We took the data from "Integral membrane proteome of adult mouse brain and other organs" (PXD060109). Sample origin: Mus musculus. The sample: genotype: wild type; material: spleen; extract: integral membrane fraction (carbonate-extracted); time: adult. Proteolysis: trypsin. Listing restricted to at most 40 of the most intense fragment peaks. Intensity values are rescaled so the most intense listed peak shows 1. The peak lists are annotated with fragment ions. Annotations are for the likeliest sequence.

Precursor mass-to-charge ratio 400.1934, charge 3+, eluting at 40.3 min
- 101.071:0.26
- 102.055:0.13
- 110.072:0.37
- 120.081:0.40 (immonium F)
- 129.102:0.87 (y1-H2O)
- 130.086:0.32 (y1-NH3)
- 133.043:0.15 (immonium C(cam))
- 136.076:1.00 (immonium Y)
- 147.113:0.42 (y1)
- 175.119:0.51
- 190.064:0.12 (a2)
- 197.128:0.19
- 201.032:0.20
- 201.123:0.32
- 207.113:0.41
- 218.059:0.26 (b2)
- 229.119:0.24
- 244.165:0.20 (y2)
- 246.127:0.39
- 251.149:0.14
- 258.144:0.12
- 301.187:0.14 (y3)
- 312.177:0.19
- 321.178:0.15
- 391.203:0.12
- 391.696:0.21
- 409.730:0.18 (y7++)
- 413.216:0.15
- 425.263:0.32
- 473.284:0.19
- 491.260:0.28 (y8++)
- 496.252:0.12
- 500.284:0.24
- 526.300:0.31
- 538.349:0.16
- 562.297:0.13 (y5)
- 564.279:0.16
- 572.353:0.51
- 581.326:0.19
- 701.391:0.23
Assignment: GC(+57.02)YAK(+57.02)NFGPK
Reliability: fair
Other candidates: none
Neutral mass: 1197.558 Da